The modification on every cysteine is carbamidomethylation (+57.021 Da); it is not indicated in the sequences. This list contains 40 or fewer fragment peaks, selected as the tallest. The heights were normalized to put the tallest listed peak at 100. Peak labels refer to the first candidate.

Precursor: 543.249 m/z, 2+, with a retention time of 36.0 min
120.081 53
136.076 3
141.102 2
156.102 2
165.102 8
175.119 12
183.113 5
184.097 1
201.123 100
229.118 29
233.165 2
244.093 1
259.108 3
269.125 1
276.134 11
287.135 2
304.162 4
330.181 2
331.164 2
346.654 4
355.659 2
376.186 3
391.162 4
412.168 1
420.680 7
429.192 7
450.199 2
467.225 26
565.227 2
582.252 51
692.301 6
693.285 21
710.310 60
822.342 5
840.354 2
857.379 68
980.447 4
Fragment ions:
y1: 175.119
y2: 304.162
y3: 467.225
y4: 582.252
y5: 710.310
y5(2+): 355.659
y6: 857.379
y6(2+): 429.192
b2: 229.118
b3: 376.186
y2-17: 287.135
y3-17: 450.199
y4-17: 565.227
y5-18: 692.301
y5-17: 693.285
y5-18(2+): 346.654
y6-17: 840.354
y6-17(2+): 420.680
a2: 201.123
internal-QD: 244.093
internal-FQ: 276.134
internal-FQD: 391.162
imm F: 120.081
imm Y: 136.076
First choice: DLFQDYER - 0.99
Modified residues: none
Calculated monoisotopic mass: 1084.4825 Da
Explained intensity: 93%
Precursor neutral mass: 1084.483 Da
Stretches of unproven order: D1-L2

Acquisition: Peptides were fragmented with HCD. The peptides are synthetic standards.